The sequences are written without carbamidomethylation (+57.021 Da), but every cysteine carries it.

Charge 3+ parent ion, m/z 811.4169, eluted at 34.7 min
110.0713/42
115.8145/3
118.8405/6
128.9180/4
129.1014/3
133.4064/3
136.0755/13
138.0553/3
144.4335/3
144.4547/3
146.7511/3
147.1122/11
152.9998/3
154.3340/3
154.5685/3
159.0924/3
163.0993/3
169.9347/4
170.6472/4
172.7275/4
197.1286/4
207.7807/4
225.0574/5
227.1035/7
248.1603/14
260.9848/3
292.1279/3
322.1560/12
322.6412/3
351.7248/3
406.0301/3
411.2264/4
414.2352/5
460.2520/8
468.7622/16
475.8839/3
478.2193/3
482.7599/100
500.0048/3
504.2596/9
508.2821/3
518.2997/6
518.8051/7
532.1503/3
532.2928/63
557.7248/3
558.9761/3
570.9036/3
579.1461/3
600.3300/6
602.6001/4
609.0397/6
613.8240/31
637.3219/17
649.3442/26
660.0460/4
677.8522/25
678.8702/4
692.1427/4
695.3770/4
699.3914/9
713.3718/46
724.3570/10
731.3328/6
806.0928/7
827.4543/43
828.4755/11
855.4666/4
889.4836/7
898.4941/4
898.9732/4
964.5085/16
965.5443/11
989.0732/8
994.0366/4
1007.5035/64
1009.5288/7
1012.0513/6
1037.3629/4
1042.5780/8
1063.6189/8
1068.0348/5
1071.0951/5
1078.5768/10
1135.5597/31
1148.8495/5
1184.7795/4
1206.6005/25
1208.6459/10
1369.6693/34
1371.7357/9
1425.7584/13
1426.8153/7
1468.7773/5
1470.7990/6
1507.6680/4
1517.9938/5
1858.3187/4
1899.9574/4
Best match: QTARLWAHVYAGAPVSSPEYTK
Confidence: confident, 99%
Modifications: none
Molecular formula: C111H166N30O32
Monoisotopic mass: 2431.2284 Da
Precursor mass error: +0.2 ppm
Share of listed intensity explained: 65%
Backbone bonds with an ion: 12 of 21
Fragment annotation: [(110.0713, "immonium H"), (129.1014, "y1-H2O"), (136.0755, "immonium Y"), (147.1122, "y1"), (159.0924, "immonium W"), (197.1286, "internal PV"), (227.1035, "internal PE"), (248.1603, "y2"), (292.1279, "internal YAG"), (411.2264, "y3"), (414.2352, "b7(2+)"), (482.7599, "b8(2+)"), (504.2596, "y9(2+)"), (532.2928, "b9(2+)"), (613.8240, "b10(2+)"), (637.3219, "y5"), (649.3442, "b11(2+)"), (677.8522, "b12(2+)"), (713.3718, "b13(2+)"), (724.3570, "y6"), (827.4543, "b7"), (964.5085, "b8"), (1007.5035, "y9"), (1135.5597, "y11"), (1206.6005, "y12"), (1208.6459, "b10-H2O"), (1369.6693, "y13"), (1425.7584, "b13")]

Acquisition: Organism of origin: Homo sapiens. Digestion of the proteins employed trypsin. Fragmentation: HCD.